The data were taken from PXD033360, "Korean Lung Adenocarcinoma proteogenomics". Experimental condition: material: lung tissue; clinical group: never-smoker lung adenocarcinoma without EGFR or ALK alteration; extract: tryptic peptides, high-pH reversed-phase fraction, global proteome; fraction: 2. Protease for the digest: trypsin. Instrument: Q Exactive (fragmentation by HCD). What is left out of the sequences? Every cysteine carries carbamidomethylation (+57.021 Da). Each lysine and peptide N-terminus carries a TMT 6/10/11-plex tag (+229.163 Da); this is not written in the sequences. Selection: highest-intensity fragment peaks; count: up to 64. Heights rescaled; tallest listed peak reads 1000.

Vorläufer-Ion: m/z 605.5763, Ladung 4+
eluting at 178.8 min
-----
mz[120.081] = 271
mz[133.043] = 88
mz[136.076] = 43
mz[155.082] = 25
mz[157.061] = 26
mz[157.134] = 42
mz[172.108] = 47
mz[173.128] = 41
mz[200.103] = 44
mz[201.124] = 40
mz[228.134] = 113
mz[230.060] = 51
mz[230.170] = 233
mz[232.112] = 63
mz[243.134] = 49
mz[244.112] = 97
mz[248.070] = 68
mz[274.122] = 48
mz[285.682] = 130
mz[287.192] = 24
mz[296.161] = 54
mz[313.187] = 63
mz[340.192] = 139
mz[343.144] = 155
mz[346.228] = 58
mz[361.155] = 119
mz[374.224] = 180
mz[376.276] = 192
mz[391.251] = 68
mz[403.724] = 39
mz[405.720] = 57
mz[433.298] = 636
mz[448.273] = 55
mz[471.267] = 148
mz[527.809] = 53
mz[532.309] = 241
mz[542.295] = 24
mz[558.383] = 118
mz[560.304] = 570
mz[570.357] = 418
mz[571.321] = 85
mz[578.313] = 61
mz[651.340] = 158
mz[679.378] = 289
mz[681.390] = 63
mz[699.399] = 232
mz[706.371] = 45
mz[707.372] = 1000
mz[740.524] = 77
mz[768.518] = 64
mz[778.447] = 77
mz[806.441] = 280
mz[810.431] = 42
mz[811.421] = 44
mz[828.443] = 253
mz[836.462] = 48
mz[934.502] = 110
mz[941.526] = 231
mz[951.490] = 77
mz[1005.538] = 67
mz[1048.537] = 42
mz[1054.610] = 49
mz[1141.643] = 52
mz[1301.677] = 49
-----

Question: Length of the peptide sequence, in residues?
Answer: 17 residues.

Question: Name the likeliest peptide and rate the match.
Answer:
1) GSWFVQALCSILEEHGK - near certain

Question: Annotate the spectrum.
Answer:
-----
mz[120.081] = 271 [imm F]
mz[133.043] = 88 [imm C(cam)]
mz[136.076] = 43 [n/a]
mz[155.082] = 25 [n/a]
mz[157.061] = 26 [n/a]
mz[157.134] = 42 [n/a]
mz[172.108] = 47 [int QA-CO]
mz[173.128] = 41 [int SI-CO]
mz[200.103] = 44 [int QA]
mz[201.124] = 40 [int SI]
mz[228.134] = 113 [int VQ]
mz[230.060] = 51 [int CS-H2O]
mz[230.170] = 233 [tag ion]
mz[232.112] = 63 [n/a]
mz[243.134] = 49 [int LE]
mz[244.112] = 97 [n/a]
mz[248.070] = 68 [int CS]
mz[274.122] = 48 [int LC]
mz[285.682] = 130 [y(3)++]
mz[287.192] = 24 [b(1)+]
mz[296.161] = 54 [n/a]
mz[313.187] = 63 [int QAL]
mz[340.192] = 139 [n/a]
mz[343.144] = 155 [int LCS-H2O]
mz[346.228] = 58 [a(2)+]
mz[361.155] = 119 [int LCS]
mz[374.224] = 180 [b(2)+]
mz[376.276] = 192 [y(1)+]
mz[391.251] = 68 [n/a]
mz[403.724] = 39 [n/a]
mz[405.720] = 57 [y(5)-H2O++]
mz[433.298] = 636 [y(2)+]
mz[448.273] = 55 [n/a]
mz[471.267] = 148 [y(6)++]
mz[527.809] = 53 [y(7)++]
mz[532.309] = 241 [a(3)+]
mz[542.295] = 24 [b(3)-H2O+]
mz[558.383] = 118 [n/a]
mz[560.304] = 570 [b(3)+]
mz[570.357] = 418 [y(3)+]
mz[571.321] = 85 [y(8)++]
mz[578.313] = 61 [n/a]
mz[651.340] = 158 [y(9)++]
mz[679.378] = 289 [a(4)+]
mz[681.390] = 63 [y(4)-H2O+]
mz[699.399] = 232 [y(4)+]
mz[706.371] = 45 [n/a]
mz[707.372] = 1000 [b(4)+]
mz[740.524] = 77 [n/a]
mz[768.518] = 64 [n/a]
mz[778.447] = 77 [a(5)+]
mz[806.441] = 280 [b(5)+]
mz[810.431] = 42 [y(5)-H2O+]
mz[811.421] = 44 [y(5)-NH3+]
mz[828.443] = 253 [y(5)+]
mz[836.462] = 48 [n/a]
mz[934.502] = 110 [b(6)+]
mz[941.526] = 231 [y(6)+]
mz[951.490] = 77 [n/a]
mz[1005.538] = 67 [b(7)+]
mz[1048.537] = 42 [n/a]
mz[1054.610] = 49 [y(7)+]
mz[1141.643] = 52 [y(8)+]
mz[1301.677] = 49 [y(9)+]
-----